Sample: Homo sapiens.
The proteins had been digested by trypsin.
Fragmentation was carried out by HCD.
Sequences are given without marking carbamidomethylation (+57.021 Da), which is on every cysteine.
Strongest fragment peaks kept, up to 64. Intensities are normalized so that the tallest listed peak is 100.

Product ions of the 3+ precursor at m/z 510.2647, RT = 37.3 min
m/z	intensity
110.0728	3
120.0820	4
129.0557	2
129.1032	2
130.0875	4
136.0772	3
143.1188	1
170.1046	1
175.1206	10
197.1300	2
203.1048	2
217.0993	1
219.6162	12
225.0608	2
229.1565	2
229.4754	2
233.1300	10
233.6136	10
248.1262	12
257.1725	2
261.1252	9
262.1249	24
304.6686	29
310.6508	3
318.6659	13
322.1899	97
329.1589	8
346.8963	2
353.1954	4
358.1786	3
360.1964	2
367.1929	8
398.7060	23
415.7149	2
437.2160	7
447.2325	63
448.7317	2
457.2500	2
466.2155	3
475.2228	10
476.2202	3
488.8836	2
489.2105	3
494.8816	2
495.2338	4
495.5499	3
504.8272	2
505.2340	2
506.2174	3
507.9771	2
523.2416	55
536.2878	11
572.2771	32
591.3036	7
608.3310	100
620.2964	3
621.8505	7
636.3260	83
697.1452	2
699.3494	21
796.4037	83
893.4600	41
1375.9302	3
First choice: GRDHGIPPYVDFR
Match probability: 99%
Not ruled out: none found
Modified residues: none; Precursor mass error: +9.2 ppm; Intensity explained: 85%; Backbone bonds with an ion: 10 of 12; Source protein: Probable oxidoreductase PXDNL (PXDNL, A1KZ92); Residues: 1145-1157; Taxon: Homo sapiens; Residues the ladder does not order: G1-D3
Labelled peaks: a_6+ 608.3310, y_2+ 322.1899, y_6+ 796.4037, b_6+ 636.3260, y_7++ 447.2325, b_5+ 523.2416, y_7+ 893.4600, int. PPYVD 572.2771, b_5++ 262.1249, y_6++ 398.7060, y_5+ 699.3494, b_6++ 318.6659, y_4+ 536.2878, int. PY-CO 233.1300, y_1+ 175.1206, int. PYVD 475.2228, b_4++ 233.6136, int. PY 261.1252, b_3+ 329.1589, b_7++ 367.1929, y_3+ 437.2160, immonium F 120.0820, b_4+ 466.2155, b_5-NH3+ 506.2174, int. PPY 358.1786, immonium H 110.0728, immonium Y 136.0772, b_8++ 415.7149, int. PPYV 457.2500, int. PYV 360.1964, b_5-H2O+ 505.2340